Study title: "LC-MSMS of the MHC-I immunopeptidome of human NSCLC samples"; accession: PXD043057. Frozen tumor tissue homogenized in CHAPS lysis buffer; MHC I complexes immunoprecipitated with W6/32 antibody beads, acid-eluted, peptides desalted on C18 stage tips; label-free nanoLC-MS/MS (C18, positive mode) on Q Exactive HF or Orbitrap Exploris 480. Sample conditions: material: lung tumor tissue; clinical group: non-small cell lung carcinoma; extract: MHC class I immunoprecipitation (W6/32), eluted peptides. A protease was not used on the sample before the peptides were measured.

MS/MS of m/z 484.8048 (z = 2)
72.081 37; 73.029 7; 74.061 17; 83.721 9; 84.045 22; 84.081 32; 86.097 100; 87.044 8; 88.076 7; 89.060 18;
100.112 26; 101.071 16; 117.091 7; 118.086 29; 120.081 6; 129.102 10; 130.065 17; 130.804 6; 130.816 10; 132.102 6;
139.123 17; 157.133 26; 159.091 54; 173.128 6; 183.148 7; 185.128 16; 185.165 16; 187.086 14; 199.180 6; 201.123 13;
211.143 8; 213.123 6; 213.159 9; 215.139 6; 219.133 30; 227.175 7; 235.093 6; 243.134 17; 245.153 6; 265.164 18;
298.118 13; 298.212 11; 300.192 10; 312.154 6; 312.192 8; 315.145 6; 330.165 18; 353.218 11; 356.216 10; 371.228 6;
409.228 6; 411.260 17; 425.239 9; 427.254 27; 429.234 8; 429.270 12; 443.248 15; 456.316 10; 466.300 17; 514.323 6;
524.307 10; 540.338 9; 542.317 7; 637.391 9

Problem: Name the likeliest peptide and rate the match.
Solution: ALLEIPLTV (near certain)

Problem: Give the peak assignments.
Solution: 118.086: y1, 219.133: y2, 429.270: y4, 185.128: b2, 298.212: b3, 427.254: b4, 540.338: b5, 637.391: b6, 201.123: y2-H2O, 411.260: y4-H2O, 157.133: a2, 312.192: int PLT, 356.216: int LLE, 72.081: imm V, 74.061: imm T, 84.045: imm E-H2O, 86.097: imm L/I

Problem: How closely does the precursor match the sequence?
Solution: Error in ppm: -0.3 (calculated m/z 484.8050).

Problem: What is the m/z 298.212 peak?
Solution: m/z 298.212 is b3: the first 3 residues (ALL), charge 1+.

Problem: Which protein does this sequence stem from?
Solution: Alpha-2-macroglobulin (A2M, P01023), residues 1108 to 1116.

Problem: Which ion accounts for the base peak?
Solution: You are looking at imm L/I at m/z 86.097, which corresponds to the immonium ion of leucine or isoleucine.